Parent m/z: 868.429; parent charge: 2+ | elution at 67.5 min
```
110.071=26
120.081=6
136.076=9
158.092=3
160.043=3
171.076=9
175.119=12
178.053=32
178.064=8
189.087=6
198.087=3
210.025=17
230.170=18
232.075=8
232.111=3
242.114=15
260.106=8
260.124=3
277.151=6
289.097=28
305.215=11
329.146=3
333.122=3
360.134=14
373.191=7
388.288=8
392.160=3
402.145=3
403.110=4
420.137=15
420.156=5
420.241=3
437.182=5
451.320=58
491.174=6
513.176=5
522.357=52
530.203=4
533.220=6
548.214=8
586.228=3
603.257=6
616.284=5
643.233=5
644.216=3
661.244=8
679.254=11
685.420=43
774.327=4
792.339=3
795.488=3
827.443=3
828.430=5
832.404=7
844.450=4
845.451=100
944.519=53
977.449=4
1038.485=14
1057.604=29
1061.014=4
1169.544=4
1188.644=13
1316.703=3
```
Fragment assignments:
  451.320 y1
  522.357 y2
  685.420 y3
  845.451 y4
  944.519 y5
  1057.604 y6
  1188.644 y7
  1316.703 y8
  189.087 b2
  260.124 b3
  420.156 b4
  548.214 b5
  679.254 b6
  792.339 b7
  827.443 y4-H2O
  828.430 y4-NH3
  171.076 b2-H2O
  242.114 b3-H2O
  402.145 b4-H2O
  530.203 b5-H2O
  661.244 b6-H2O
  774.327 b7-H2O
  392.160 a4
  232.075 AC[+57.0215] internal
  232.111 QM-CO internal
  260.106 QM internal
  289.097 C[+57.0215]Q internal
  333.122 TAC[+57.0215] internal
  360.134 AC[+57.0215]Q internal
  373.191 QML internal
  420.137 C[+57.0215]QM internal
  491.174 AC[+57.0215]QM internal
  533.220 C[+57.0215]QML internal
  136.076 imm. Y
  305.215 cleaved tag
Peptide matches:
1. STAC[+57.0215]QMLVC[+57.0215]YAK[+304.2071] 99%
Mods: carbamidomethylation on C4, carbamidomethylation on C9 and a TMTpro tag on K12; Share of listed intensity explained: 71%; Cleavages seen: 10 of 11; Organism: Mus musculus; Residues the ladder does not order: S1-T2

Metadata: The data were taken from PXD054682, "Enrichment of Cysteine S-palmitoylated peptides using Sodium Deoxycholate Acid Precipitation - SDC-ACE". The study covers Acyrthosiphon pisum and Mus musculus. Recorded for this sample: material: tissue membrane protein fraction (pooled TMT mix of six tissues); tmt channels: kidney, heart, brain, liver, brown adipose tissue, white adipose tissue (2 replicates each), tissue mixture; extract: SDC-ACE enriched de-palmitoylated peptides; method: TMTpro labelling, high pH RP fractionation, Orbitrap Exploris 480, HCD; fraction: high pH fraction 04. Peptides were produced with trypsin as the protease. Which fragmentation method? HCD.